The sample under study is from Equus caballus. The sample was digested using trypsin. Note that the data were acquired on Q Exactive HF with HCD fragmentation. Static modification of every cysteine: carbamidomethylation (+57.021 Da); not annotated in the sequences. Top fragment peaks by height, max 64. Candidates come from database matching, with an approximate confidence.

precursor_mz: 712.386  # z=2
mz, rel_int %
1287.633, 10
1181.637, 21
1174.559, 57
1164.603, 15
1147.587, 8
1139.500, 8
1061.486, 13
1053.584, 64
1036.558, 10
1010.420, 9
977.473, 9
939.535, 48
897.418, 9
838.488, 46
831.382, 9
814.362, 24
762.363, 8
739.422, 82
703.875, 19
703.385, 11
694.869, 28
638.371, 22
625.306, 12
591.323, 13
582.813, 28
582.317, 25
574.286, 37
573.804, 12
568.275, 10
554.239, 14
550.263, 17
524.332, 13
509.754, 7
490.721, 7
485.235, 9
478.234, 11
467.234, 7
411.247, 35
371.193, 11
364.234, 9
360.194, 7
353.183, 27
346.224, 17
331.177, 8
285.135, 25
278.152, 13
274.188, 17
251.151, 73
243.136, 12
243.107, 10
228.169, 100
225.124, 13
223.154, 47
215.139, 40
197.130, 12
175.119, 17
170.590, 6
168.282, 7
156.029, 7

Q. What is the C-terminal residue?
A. Arginine (R)

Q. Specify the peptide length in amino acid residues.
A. The peptide is 12 residues long.

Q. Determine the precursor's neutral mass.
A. The m/z less the proton mass (1.00728), all multiplied by 2, is 1422.757 Da.

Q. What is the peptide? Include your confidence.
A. ELQNTVTNLHVR
Estimated confidence: 0.99

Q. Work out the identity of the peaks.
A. 175.119 is y1 | 274.188 is y2 | 411.247 is y3 | 524.332 is y4 | 638.371 is y5 | 739.422 is y6 | 838.488 is y7 | 939.535 is y8 | 1053.584 is y9 | 1181.637 is y10 | 591.323 is y10++ | 243.136 is b2 | 371.193 is b3 | 485.235 is b4 | 1036.558 is y9-NH3 | 1164.603 is y10-NH3 | 582.317 is y10-H2O++ | 582.813 is y10-NH3++ | 225.124 is b2-H2O | 353.183 is b3-H2O | 568.275 is b5-H2O | 215.139 is a2 | 703.385 is parent-H2O++ | 703.875 is parent-NH3++ | 223.154 is internal LH-CO | 243.107 is internal QN | 251.151 is internal LH

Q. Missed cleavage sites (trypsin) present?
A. Count: 0.

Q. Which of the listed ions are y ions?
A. y1, y2, y3, y4, y5, y6, y7, y8, y9 and y10.

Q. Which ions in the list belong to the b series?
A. b2, b3 and b4.

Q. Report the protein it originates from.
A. Secretory carrier-associated membrane protein (SCAMP2, A0A9L0RBN2), residues 198 to 209.